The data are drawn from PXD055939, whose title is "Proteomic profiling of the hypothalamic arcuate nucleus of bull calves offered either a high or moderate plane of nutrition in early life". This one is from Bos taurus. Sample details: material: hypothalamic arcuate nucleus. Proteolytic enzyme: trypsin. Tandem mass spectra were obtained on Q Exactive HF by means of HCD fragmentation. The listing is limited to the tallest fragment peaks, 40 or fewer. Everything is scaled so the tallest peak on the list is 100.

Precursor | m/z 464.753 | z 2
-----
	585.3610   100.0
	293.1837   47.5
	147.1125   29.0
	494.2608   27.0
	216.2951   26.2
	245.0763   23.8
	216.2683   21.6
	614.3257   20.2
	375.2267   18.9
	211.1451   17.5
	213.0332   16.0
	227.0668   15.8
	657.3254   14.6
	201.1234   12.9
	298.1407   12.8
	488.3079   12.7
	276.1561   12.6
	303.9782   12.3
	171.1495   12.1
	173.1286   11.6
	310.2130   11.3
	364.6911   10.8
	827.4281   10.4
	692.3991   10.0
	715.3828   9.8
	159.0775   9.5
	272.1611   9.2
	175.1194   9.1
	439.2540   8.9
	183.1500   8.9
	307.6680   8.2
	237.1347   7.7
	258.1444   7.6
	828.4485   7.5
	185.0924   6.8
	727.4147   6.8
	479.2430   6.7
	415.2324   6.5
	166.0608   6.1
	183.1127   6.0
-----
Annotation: y1 147.1125; internal PL-CO 183.1500; internal PL 211.1451; b2-H2O 227.0668; b2 245.0763; y2-H2O 258.1444; y2 276.1561; y5^2+ 293.1837; internal VPL 310.2130; y3 375.2267; internal PLVE 439.2540; y4 488.3079; y5 585.3610
Peptide call: EDVPLVEK - confident
Mods: none; Elemental formula: C41H69N9O15; Monoisotopic mass: 927.4913 Da; Bonds covered: 6 of 7; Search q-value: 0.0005; Observed mass: 927.491 Da; Order taken from the database: E1-D2